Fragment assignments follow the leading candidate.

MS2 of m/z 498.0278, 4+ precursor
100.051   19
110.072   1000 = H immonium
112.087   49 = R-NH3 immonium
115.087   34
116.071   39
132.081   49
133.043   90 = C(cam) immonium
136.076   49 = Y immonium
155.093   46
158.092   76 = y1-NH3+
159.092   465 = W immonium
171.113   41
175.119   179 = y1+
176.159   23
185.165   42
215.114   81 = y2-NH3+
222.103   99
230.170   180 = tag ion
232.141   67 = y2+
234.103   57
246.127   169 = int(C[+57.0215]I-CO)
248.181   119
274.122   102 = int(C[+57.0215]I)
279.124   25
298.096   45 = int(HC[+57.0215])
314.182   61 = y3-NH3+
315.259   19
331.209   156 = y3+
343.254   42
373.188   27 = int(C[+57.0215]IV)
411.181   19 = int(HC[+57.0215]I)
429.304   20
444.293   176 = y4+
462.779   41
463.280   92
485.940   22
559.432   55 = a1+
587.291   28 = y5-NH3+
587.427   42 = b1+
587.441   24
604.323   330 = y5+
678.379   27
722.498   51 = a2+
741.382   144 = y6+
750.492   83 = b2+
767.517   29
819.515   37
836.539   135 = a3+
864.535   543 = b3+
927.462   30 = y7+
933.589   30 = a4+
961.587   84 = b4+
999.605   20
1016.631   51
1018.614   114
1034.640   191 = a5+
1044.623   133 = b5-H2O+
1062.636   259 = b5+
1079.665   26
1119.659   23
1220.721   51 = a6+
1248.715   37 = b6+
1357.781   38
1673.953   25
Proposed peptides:
#1 [+229.1629]-K[+229.1629]YNPTWHC[+57.0215]IVGR (confident)
PTMs: a TMT 6/10/11-plex tag on the N-terminus, a TMT 6/10/11-plex tag on K1 and carbamidomethylation on C8; Calculated mass: 1988.0820 Da; Explained intensity: 81%; Precursor neutral mass: 1988.082 Da

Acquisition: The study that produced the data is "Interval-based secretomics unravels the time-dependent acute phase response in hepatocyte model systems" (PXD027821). Source organism: Homo sapiens. Recorded for this sample: material: secretome (cell culture supernatant). Enzymatic digestion was performed using trypsin. The mass spectrometer was Q Exactive.